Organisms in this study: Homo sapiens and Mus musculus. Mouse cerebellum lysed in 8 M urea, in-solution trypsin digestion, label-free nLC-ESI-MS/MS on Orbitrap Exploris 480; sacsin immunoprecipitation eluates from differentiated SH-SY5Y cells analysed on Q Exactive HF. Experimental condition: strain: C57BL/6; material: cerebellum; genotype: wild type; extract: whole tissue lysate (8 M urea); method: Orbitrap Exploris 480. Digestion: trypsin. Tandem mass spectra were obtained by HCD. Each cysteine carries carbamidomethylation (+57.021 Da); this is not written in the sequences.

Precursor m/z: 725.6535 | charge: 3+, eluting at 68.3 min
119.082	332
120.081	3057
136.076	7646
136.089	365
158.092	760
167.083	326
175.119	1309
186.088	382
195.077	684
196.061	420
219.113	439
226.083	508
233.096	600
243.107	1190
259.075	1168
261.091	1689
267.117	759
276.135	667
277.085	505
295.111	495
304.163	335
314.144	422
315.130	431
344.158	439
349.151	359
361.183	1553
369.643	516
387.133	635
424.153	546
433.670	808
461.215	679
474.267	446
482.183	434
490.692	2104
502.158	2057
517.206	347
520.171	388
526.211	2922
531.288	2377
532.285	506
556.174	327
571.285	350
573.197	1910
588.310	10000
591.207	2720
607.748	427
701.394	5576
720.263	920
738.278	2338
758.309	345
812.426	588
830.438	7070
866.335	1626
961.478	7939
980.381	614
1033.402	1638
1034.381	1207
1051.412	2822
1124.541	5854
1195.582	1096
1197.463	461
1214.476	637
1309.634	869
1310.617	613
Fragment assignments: 175.119 = y1 +R | 304.163 = y2 +E | 361.183 = y3 +G | 474.267 = y4 +L | 531.288 = y5 +G | 588.310 = y6 +G | 701.394 = y7 +L | 830.438 = y8 +E | 961.478 = y9 +M | 1124.541 = y10 +Y | 1195.582 = y11 +A | 277.085 = b2 +EM(ox) | 520.171 = b4 +QD | 591.207 = b5 +A | 738.278 = b6 +F | 866.335 = b7 +Q | 980.381 = b8 +N | 1051.412 = b9 +A | 1214.476 = b10 +Y | 158.092 = y1-NH3 | 344.158 = y3-NH3 | 571.285 = y6-NH3 | 812.426 = y8-H2O | 259.075 = b2-H2O | 387.133 = b3-H2O | 502.158 = b4-H2O | 573.197 = b5-H2O | 720.263 = b6-H2O | 1033.402 = b9-H2O | 1034.381 = b9-NH3 | 186.088 = int. NA | 219.113 = int. AF | 233.096 = int. ME-CO | 243.107 = int. QN | 261.091 = int. ME | 267.117 = int. YM-CO | 276.135 = int. FQ | 295.111 = int. YM | 314.144 = int. QNA | 315.130 = int. QDA | 349.151 = int. NAY | 424.153 = int. YME | 461.215 = int. AFQN | 120.081 = Imm-F | 136.076 = Imm-Y
Putative peptide: EM(ox)QDAFQNAYMELGGLGER, probability 99%
Elemental formula: C91H139N25O33S2
Precursor error: -1.0 ppm
Bonds covered: 16 of 18
Stretches of unproven order: E1-M2, Q3-D4